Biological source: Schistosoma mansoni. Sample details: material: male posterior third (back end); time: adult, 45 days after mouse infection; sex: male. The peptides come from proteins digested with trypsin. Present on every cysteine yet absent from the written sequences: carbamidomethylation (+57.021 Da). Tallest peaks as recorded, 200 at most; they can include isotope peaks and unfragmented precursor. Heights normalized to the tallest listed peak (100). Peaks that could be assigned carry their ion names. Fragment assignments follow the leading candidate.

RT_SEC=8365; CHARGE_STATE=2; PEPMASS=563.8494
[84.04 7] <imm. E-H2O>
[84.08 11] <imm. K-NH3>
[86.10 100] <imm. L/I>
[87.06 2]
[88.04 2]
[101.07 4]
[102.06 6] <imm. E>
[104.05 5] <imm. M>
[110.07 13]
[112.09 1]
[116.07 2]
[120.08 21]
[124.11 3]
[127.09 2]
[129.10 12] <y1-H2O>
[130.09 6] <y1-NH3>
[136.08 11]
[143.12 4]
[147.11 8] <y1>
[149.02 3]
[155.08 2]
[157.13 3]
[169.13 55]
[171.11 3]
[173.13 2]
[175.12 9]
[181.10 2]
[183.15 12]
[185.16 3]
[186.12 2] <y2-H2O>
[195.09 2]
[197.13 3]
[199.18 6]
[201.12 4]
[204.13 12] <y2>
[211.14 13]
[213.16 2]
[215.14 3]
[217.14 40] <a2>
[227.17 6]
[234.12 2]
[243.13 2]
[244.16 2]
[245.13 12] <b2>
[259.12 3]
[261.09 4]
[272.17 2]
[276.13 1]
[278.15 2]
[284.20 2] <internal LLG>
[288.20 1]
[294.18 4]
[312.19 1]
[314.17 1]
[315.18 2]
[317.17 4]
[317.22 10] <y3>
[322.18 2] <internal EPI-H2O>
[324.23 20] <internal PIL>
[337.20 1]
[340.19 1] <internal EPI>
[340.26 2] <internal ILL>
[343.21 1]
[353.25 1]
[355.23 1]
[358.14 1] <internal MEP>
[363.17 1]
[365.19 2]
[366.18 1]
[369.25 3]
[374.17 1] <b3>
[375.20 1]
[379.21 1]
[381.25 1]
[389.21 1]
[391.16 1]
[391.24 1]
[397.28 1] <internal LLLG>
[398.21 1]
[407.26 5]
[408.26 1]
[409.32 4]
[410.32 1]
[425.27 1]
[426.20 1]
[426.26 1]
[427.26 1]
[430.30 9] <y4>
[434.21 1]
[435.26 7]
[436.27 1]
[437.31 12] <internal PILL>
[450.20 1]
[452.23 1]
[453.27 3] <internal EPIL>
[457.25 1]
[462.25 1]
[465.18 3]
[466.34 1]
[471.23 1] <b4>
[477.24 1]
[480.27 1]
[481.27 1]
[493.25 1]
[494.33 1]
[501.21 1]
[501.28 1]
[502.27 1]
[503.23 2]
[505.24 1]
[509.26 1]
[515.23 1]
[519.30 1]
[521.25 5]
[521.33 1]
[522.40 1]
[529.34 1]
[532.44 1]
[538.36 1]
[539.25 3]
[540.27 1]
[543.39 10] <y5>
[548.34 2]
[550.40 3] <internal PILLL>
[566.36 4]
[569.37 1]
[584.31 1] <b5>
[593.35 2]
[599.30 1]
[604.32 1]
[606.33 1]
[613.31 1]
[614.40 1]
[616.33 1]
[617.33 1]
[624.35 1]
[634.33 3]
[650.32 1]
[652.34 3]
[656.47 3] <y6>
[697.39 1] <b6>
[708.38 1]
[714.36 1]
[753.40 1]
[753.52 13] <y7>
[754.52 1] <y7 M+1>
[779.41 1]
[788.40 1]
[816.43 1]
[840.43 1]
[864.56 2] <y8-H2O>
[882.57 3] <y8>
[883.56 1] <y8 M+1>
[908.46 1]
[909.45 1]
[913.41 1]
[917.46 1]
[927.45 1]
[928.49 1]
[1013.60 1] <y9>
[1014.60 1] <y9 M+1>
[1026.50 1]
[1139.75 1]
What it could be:
1. LMEPILLLGK (confident)
Error: +1.0 ppm
Protein match: Small ribosomal subunit protein uS9 (C4QU02)
Species: Schistosoma mansoni
Precursor neutral mass: 1125.684 Da
Likely interfering peptide: HGGISSILSSSFQIMK, charge 3, m/z 564.63; its peaks: 195.09 -> b2, 278.15 -> y2, 365.19 -> b4, 391.24 -> y3, 452.23 -> b5, 519.30 -> y4, 539.25 -> b6, 652.34 -> b7, 753.40 -> y6, 840.43 -> y7